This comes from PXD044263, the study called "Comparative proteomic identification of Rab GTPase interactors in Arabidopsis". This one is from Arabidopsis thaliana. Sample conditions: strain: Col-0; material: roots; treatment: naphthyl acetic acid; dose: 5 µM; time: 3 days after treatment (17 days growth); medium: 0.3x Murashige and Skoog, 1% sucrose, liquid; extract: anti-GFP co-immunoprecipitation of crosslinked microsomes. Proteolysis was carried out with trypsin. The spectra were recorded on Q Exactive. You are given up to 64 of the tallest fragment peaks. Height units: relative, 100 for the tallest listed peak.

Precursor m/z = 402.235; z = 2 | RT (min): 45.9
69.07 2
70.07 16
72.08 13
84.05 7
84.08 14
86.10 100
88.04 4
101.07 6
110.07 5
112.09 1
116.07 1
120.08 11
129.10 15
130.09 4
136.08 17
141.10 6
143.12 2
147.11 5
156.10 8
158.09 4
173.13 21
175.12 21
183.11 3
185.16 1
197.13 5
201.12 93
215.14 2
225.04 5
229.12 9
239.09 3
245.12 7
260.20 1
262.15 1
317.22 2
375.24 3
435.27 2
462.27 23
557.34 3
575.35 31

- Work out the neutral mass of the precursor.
  The m/z less the proton mass (1.00728), all multiplied by 2, is 802.455 Da.

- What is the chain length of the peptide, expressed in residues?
  It has 7 residues.

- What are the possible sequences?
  {"DILSLSR": "98%"}

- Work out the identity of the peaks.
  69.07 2 unassigned
70.07 16 unassigned
72.08 13 unassigned
84.05 7 unassigned
84.08 14 unassigned
86.10 100 imm(L/I)
88.04 4 a1+
101.07 6 unassigned
110.07 5 unassigned
112.09 1 imm(R-NH3)
116.07 1 unassigned
120.08 11 unassigned
129.10 15 unassigned
130.09 4 unassigned
136.08 17 unassigned
141.10 6 unassigned
143.12 2 unassigned
147.11 5 unassigned
156.10 8 unassigned
158.09 4 y1-NH3+
173.13 21 unassigned
175.12 21 y1+
183.11 3 unassigned
185.16 1 unassigned
197.13 5 unassigned
201.12 93 a2+
215.14 2 unassigned
225.04 5 unassigned
229.12 9 b2+
239.09 3 unassigned
245.12 7 y2-NH3+
260.20 1 unassigned
262.15 1 y2+
317.22 2 unassigned
375.24 3 y3+
435.27 2 unassigned
462.27 23 y4+
557.34 3 y5-H2O+
575.35 31 y5+

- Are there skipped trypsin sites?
  Zero.